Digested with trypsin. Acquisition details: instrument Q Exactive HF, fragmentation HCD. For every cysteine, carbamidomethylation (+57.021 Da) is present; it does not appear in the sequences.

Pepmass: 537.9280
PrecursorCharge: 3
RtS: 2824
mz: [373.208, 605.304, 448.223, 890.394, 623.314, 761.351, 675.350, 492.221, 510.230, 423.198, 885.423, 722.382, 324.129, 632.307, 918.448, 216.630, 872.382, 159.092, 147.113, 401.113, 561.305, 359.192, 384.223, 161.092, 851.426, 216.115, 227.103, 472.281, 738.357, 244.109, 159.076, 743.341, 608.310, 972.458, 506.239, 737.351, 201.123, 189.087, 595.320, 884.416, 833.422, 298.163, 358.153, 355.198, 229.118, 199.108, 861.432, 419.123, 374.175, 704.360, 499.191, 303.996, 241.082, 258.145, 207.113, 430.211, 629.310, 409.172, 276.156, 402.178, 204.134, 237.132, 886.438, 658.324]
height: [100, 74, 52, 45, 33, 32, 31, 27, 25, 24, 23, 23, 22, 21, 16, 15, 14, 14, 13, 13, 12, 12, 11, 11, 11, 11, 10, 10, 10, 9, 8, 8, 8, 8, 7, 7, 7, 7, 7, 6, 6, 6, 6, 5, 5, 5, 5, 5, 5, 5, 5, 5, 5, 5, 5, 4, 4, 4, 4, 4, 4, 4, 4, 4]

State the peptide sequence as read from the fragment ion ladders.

Precursor m/z 537.9280 at 3+ works out to 1610.762 Da neutral mass.

Here is the y series, read from the C-terminus and starting from water plus a proton (19.018):
y1 147.113: +128.095 = K
y2 276.156: +129.043 = E
y3 373.208: +97.052 = P
y4 472.281: +99.073 = V
y5 632.307: +160.026 = C(+57.02)
y6 761.351: +129.044 = E
y7 890.394: +129.043 = E
MH+ - last y ion: 721.38 = a stretch that the mass alone does not identify

The b series is read from the N-terminus and starts from a proton (1.007):
b(n) 324.129: +323.122 = perhaps H + W (order unknown)
b(n) 423.198: +99.069 = V
b(n) 510.230: +87.032 = S
b(n) 623.314: +113.084 = L/I
b(n) 722.382: +99.068 = V
b(n) 851.426: +129.044 = E

These singly charged ions give only part of the sequence: [323.122]VSLVEECVPEK. L stands for leucine or isoleucine, which have the same mass.

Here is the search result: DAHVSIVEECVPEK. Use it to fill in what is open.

DAH accounts for the 323.122 gap (calc. 323.123).
Its calculated mass is 1610.761 Da, and the precursor gives 1610.762.

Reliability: 0.99
Ions assigned: 373.208 (y3), 605.304 (b6-H2O), 890.394 (y7), 623.314 (b6), 761.351 (y6), 492.221 (b5-H2O), 510.230 (b5), 423.198 (b4), 722.382 (b7), 324.129 (b3), 632.307 (y5), 872.382 (y7-H2O), 147.113 (y1), 401.113 (internal-EEC-H2O), 851.426 (b8), 227.103 (internal-PE), 472.281 (y4), 159.076 (a2), 743.341 (y6-H2O), 201.123 (internal-SI), 595.320 (a6), 833.422 (b8-H2O), 355.198 (y3-H2O), 229.118 (internal-VE), 199.108 (internal-PE-CO), 419.123 (internal-EEC), 258.145 (y2-H2O), 276.156 (y2), 237.132 (internal-HV)